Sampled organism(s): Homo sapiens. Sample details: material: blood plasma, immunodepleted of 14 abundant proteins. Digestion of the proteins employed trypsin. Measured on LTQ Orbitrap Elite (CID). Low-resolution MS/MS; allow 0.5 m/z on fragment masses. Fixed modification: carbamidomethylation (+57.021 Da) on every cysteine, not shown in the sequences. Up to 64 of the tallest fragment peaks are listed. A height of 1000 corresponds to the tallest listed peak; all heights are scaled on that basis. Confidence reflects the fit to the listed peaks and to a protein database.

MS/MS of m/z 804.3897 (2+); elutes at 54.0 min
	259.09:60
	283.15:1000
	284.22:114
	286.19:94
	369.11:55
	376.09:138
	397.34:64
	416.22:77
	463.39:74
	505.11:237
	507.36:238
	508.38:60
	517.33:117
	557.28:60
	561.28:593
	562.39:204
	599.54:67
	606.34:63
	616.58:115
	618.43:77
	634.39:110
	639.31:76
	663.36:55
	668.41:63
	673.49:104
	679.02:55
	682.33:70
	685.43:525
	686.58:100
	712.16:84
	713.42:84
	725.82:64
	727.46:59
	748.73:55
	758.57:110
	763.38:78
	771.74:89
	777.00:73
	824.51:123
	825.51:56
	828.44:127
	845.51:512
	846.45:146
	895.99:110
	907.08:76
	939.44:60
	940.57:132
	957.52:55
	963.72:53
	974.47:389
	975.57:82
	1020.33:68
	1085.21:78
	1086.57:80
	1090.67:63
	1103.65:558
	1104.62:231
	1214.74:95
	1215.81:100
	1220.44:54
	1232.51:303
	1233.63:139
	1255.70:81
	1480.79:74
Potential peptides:
1) [Formyl]-AYLEEECPATLRK: very likely, 90%
Modified residues: formylation on the N-terminus
Calculated monoisotopic mass: 1606.7661 Da
Precursor error: -0.8 ppm
Intensity explained: 48%
Backbone bonds with an ion: 9 of 12
Protein: Zinc-alpha-2-glycoprotein (AZGP1, P25311)
Order not fixed by the main ion series: A1-Y2, L11-K13
Marked peaks: 286.19 -> y2-NH3+ | 376.09 -> b3+ | 416.22 -> y3+ | 505.11 -> b4+ | 517.33 -> y4+ | 606.34 -> a5+ | 634.39 -> b5+ | 668.41 -> y6-NH3+ | 673.49 -> y11++ | 685.43 -> y6+ | 686.58 -> y6+ M+1 | 763.38 -> b6+ | 828.44 -> y7-NH3+ | 845.51 -> y7+ | 846.45 -> y7+ M+1 | 957.52 -> y8-NH3+ | 974.47 -> y8+ | 975.57 -> y8+ M+1 | 1020.33 -> b8+ | 1086.57 -> y9-NH3+ | 1103.65 -> y9+ | 1104.62 -> y9+ M+1 | 1232.51 -> y10+ | 1233.63 -> y10+ M+1